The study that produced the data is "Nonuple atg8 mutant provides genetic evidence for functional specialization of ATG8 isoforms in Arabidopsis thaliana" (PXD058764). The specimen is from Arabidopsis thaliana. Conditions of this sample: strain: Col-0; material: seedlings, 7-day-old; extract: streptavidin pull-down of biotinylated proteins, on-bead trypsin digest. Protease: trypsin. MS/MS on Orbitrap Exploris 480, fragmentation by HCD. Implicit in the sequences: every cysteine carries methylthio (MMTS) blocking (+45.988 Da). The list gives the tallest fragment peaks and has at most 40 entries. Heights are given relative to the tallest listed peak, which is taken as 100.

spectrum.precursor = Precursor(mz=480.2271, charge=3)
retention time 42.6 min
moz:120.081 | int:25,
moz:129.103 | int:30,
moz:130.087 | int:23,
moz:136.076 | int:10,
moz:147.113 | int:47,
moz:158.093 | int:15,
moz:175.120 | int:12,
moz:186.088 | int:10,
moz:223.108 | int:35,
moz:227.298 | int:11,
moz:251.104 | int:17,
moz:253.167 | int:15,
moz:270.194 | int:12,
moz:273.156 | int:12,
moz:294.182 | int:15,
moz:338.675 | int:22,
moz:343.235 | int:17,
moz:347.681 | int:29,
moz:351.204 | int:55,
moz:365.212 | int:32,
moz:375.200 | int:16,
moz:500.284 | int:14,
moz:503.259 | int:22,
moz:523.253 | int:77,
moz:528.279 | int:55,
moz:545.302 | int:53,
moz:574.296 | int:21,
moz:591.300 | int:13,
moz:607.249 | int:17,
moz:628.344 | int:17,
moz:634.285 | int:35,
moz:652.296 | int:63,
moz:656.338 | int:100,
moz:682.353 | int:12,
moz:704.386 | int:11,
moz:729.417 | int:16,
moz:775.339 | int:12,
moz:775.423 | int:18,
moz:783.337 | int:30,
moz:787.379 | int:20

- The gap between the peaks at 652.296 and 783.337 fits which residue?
  Gap: 131.041 | Match: methionine (M) | Residue mass: 131.040

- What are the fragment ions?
    147.113 y1
  294.182 y2
  351.204 y3
  523.253 y5
  652.296 y6
  783.337 y7
  270.194 b2
  528.279 b4
  656.338 b5
  787.379 b6
  129.103 y1-H2O
  130.087 y1-NH3
  634.285 y6-H2O
  253.167 b2-NH3
  500.284 a4
  628.344 a5
  120.081 imm. F

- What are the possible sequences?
    LREEQMEGDGFK: firm

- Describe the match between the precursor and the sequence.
  From the calculated m/z, 480.2259, an error of +2.5 ppm follows.